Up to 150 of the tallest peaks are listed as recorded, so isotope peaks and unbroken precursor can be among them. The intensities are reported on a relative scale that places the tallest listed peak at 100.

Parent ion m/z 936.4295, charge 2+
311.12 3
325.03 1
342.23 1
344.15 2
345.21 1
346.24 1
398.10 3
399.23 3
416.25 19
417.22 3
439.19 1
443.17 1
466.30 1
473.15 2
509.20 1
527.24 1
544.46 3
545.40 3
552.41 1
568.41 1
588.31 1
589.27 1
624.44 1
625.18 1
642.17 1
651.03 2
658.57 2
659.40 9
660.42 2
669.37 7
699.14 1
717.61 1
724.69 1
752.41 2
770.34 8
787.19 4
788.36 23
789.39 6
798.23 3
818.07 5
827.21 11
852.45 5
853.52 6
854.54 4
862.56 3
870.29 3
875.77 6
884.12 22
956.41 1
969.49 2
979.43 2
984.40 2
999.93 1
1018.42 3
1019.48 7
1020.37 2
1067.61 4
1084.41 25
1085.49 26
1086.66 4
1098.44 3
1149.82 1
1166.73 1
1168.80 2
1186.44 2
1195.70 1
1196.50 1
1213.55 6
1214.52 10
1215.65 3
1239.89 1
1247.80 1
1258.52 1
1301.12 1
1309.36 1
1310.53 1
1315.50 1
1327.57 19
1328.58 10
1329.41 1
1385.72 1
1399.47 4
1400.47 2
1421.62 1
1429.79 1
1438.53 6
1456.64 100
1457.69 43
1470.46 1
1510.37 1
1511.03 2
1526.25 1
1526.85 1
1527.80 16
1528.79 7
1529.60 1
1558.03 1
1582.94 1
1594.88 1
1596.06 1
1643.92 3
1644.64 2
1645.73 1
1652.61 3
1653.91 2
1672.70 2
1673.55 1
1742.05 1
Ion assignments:
416.25	y4
545.40	y5
1084.41	y10
1213.55	y11
1328.58	y12
473.15	b5
544.46	b6
659.40	b7
788.36	b8
1085.49	b11
1214.52	b12
1327.57	b13
1456.64	b14
827.21	b16(2+)
884.12	b17(2+)
1438.53	b14-H2O
417.22	y4 isotope
660.42	b7 isotope
789.39	b8 isotope
1086.66	b11 isotope
1215.65	b12 isotope
1329.41	y12 isotope
1457.69	b14 isotope
Likeliest peptide: AKDSAADEPAEELEPVNS (almost certain, 99%)
Mass error: +0.6 ppm; Bonds covered: 10 of 17; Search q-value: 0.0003; Protein match: DNA-binding transcriptional repressor ScoC (hpr, P11065); Organism: Bacillus subtilis; Measured neutral mass: 1870.844 Da

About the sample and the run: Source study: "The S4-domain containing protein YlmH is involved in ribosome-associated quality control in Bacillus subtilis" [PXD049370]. The sample originates from Bacillus subtilis subsp. subtilis str. 168. Protease: trypsin. Instrument for these spectra: Q Exactive Plus. Fragments were measured at unit resolution, so match them within 0.5 m/z.